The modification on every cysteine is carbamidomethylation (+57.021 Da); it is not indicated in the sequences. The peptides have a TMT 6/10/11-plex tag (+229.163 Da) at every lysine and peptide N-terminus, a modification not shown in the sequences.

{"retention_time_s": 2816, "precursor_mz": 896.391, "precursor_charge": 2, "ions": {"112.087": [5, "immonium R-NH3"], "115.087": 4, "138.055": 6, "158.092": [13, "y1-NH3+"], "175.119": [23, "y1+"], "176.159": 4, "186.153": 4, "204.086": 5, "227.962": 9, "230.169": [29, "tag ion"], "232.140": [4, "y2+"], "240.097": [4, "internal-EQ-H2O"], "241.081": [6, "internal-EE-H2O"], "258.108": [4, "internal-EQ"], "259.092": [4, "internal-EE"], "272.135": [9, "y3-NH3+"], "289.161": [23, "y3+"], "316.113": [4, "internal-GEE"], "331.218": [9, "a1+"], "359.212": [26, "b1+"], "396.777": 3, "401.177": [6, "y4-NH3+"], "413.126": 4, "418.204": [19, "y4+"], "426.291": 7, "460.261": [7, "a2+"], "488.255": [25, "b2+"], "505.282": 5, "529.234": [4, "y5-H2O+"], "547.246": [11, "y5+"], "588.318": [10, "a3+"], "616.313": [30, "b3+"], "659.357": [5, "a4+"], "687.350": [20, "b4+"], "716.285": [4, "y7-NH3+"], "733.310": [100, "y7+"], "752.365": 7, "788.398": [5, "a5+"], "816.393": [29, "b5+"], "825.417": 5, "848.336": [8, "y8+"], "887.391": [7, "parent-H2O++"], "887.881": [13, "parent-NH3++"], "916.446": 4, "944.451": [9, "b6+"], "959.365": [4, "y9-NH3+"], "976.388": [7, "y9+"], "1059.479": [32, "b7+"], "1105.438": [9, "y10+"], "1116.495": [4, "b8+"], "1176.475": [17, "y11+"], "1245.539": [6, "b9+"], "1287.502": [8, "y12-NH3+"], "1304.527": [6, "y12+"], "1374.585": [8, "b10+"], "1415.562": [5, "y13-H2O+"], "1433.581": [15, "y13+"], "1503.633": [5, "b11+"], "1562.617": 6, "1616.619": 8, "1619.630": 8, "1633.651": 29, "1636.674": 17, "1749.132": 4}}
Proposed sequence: EEQAEQDGEEEGGR (99%)
Monoisotopic mass: 1790.7758 Da
Share of listed intensity explained: 81%
Backbone bonds with an ion: 13 of 13
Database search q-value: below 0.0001
Precursor neutral mass: 1790.767 Da

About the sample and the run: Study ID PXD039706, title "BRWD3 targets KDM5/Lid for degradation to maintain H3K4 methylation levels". The sample derives from Drosophila melanogaster. Enzymatic digestion was performed using trypsin. The peptide ions were fragmented by HCD; the mass spectrometer was Orbitrap Fusion.